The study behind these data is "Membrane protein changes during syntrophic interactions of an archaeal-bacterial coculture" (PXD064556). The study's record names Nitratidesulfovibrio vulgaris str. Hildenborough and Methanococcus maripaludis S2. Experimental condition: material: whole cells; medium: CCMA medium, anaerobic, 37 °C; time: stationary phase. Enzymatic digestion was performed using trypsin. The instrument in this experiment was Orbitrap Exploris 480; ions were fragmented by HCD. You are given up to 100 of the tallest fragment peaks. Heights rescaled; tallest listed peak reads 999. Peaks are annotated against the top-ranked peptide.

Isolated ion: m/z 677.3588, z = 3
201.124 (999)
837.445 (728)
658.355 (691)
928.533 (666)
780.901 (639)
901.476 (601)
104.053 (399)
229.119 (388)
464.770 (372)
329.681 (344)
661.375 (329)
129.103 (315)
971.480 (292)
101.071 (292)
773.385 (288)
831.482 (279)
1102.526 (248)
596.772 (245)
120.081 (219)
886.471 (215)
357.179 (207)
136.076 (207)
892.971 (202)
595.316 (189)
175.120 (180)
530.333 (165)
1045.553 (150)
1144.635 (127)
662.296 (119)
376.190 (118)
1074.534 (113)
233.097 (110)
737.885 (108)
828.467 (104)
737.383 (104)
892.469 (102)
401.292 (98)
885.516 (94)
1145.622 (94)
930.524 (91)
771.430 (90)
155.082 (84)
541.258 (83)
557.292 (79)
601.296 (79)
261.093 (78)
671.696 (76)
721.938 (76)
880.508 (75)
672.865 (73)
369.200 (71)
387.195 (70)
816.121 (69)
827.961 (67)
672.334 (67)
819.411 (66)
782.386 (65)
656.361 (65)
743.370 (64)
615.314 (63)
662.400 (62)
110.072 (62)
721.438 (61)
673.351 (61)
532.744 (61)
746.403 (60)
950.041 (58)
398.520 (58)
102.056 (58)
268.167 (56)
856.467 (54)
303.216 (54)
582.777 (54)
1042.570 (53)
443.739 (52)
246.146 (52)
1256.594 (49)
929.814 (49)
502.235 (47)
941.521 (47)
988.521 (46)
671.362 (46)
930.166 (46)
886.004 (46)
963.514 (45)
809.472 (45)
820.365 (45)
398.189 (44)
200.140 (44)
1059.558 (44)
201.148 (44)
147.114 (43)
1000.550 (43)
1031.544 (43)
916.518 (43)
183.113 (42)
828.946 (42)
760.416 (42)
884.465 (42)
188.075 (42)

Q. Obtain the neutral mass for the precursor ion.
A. By the relation M = (m/z − 1.00728) × 3, M is 2029.055 Da.

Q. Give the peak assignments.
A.
y1 175.12
y3 401.29
y3++ 201.15
y4 530.33
y5 661.38
y7 831.48
y8 928.53
y8++ 464.77
y11++ 672.87
y12++ 737.38
y13++ 780.90
y14++ 837.45
y15++ 901.48
b2 229.12
b3 357.18
b5 557.29
b8 971.48
b9 1102.53
b11 1256.59
y15-H2O++ 892.47
y15-NH3++ 892.97
a2 201.12
a9 1074.53
int(PG) 155.08
int(EM-CO) 233.10
int(EM) 261.09
int(PGL) 268.17
immonium Q 101.07
immonium E 102.06
immonium M 104.05
y12++ iso1 737.89

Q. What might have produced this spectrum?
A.
1. DLQLSEREMPGLMELIR - near certain, 99%